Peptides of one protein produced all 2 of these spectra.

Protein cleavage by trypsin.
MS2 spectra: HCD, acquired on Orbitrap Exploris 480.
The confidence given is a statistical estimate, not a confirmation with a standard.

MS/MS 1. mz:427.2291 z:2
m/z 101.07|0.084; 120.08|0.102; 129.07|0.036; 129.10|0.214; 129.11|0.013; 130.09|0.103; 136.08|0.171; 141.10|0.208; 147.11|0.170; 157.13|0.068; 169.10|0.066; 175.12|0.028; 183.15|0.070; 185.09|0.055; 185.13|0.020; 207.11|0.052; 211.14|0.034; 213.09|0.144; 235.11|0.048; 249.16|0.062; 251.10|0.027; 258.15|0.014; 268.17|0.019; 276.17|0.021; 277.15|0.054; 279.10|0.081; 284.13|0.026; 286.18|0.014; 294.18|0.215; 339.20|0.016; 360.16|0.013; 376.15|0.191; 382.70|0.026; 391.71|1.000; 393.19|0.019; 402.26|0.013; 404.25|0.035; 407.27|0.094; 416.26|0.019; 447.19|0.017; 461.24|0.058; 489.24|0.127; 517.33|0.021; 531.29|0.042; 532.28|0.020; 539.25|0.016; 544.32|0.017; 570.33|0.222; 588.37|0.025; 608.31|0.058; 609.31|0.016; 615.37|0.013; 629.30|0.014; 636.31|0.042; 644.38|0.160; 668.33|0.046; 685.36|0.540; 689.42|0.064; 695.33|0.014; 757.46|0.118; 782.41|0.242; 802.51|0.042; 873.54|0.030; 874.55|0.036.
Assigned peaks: 147.11 is y1 +K, 294.18 is y2 +F, 407.27 is y3 +L, 570.33 is y4 +Y, 685.36 is y5 +D, 782.41 is y6 +P, 391.71 is y6^2, 169.10 is b2 +AP, 284.13 is b3 +D, 447.19 is b4 +Y, 129.10 is y1-H2O, 130.09 is y1-NH3, 276.17 is y2-H2O, 277.15 is y2-NH3, 668.33 is y5-NH3, 382.70 is y6-H2O^2, 141.10 is a2, 185.09 is PD-CO internal, 213.09 is PD internal, 251.10 is DY-CO internal, 279.10 is DY internal, 376.15 is PDY internal, 489.24 is PDYL internal, 636.31 is PDYLF internal, 120.08 is immonium F, 136.08 is immonium Y
Top candidate: APDYLFK (99%)

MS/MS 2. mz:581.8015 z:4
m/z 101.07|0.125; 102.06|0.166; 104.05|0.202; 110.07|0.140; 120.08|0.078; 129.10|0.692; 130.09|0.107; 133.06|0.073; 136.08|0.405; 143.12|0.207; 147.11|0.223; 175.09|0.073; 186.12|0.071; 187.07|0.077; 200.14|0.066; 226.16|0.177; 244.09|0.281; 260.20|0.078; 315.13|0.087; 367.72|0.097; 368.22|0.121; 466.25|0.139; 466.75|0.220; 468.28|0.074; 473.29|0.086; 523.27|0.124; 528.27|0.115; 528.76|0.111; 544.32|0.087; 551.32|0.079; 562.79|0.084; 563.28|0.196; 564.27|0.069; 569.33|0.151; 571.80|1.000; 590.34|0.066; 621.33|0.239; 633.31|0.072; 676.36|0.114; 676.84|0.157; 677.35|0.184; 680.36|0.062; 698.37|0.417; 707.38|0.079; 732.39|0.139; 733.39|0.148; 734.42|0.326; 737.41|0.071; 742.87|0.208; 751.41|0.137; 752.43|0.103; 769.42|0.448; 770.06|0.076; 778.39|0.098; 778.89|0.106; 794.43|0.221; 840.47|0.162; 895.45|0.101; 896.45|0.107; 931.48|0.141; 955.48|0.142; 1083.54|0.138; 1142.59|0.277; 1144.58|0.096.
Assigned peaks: 147.11 is y1 +K, 260.20 is y2 +L, 590.34 is y5 +AMQ, 737.41 is y6 +F, 794.43 is y7 +G, 931.48 is y8 +H, 466.25 is y8^2, 523.27 is y9^2 +N, 1142.59 is y10 +P, 571.80 is y10^2, 621.33 is y11^2 +V, 742.87 is y13^2 +DQ, 778.39 is y14^2 +A, 226.16 is b2 +KP, 468.28 is b4 +LE, 569.33 is b5 +T, 698.37 is b6 +E, 769.42 is b7 +A, 955.48 is b9 +AD, 1083.54 is b10 +Q, 129.10 is y1-H2O, 130.09 is y1-NH3, 563.28 is y10-NH3^2, 676.84 is y12-NH3^2, 551.32 is b5-H2O, 680.36 is b6-H2O, 751.41 is b7-H2O, 187.07 is AD internal, 244.09 is DQ internal, 315.13 is ADQ internal, 101.07 is immonium Q, 102.06 is immonium E, 104.05 is immonium M, 110.07 is immonium H, 120.08 is immonium F, 778.89 is y14^2 iso1
Top candidate: KPLETEAADQVPNHGFAMQLK (99%)

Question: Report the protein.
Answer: Pyruvate:ferredoxin oxidoreductase (nifJ, A0A4P6HK05, Solidesulfovibrio carbinolicus).

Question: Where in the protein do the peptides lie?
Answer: APDYLFK (309-315), KPLETEAADQVPNHGFAMQLK (765-785).

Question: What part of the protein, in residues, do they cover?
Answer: 28/1213 residues (2%).